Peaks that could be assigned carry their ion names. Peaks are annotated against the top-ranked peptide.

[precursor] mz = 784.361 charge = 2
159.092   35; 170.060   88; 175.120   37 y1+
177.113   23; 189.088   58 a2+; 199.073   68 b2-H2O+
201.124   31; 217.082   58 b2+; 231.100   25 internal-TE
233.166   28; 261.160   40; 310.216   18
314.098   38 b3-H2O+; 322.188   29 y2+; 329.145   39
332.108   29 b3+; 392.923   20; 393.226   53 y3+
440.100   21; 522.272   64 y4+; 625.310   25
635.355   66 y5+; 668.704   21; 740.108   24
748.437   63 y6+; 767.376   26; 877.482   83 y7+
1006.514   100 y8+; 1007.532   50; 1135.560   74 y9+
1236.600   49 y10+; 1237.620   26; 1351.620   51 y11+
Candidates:
* DTDTEEELIEAFR (99%)
Modifications: none
Theoretical neutral mass: 1566.7049 Da
Intensity explained: 65%
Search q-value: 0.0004
Residues whose order the peaks leave open: D1-T2

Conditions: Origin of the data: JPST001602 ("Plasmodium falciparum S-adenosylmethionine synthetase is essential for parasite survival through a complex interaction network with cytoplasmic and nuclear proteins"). The sample: organism: Plasmodium falciparum; strain: NF54; extract: streptavidin pull-down of biotinylated proteins; method: nanoLC-MS/MS Orbitrap Exploris 480 DDA positive mode. The enzyme used for digestion was trypsin. The method of fragmentation was HCD.